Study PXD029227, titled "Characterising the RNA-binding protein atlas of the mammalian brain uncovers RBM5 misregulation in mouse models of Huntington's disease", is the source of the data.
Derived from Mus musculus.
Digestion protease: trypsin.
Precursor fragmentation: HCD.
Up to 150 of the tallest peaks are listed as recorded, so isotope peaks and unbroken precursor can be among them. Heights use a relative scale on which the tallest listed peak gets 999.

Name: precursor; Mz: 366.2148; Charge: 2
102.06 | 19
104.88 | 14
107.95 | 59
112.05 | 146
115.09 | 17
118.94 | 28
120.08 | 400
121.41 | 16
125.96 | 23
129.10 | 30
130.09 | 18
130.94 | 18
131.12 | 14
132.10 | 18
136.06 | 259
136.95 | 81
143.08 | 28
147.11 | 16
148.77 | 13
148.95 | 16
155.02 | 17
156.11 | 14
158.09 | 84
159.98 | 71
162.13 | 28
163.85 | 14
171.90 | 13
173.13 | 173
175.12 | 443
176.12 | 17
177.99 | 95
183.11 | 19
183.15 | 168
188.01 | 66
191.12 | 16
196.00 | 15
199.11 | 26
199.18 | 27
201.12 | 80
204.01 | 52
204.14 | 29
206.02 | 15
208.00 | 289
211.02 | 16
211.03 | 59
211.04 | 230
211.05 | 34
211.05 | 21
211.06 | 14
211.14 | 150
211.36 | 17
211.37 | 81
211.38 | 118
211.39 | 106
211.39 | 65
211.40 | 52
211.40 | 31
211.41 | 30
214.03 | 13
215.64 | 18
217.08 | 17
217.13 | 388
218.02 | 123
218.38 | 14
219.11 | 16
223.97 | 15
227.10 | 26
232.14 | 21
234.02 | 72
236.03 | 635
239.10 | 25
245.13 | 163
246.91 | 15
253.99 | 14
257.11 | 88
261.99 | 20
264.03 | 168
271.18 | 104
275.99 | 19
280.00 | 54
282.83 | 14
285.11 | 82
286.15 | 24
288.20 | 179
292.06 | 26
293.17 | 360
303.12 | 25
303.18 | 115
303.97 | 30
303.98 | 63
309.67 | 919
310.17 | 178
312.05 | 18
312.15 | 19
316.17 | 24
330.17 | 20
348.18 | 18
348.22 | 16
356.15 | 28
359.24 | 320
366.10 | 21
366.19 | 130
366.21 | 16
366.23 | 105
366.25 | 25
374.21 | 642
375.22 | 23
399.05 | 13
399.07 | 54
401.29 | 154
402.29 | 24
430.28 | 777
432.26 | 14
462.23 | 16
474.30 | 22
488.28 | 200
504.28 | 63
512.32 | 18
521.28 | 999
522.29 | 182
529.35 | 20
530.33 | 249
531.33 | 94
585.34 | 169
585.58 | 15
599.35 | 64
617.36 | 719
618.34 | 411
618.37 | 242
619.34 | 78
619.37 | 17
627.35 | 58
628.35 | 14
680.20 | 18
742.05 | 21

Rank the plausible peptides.
LPFAAGR, probability 99%

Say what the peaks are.
y1: 175.12
y2: 232.14
y3: 303.18
y4: 374.21
y5: 521.28
y6: 618.34
y6^2: 309.67
b2: 211.14
y1-17: 158.09
y3-17: 286.15
a2: 183.15
prec^2: 366.21
internal-PFA: 316.17
imm F: 120.08
y1 M+1: 176.12
y6^2 M+1: 310.17
y4 M+1: 375.22
y5 M+1: 522.29
y6 M+1: 619.34

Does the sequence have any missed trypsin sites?
No, none.

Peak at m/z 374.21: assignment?
Assignment for m/z 374.21: y4, i.e. the last 4 residues (AAGR), charge 1+.

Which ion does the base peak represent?
m/z 521.28 is labelled y5, which refers to the last 5 residues (FAAGR), charge 1+.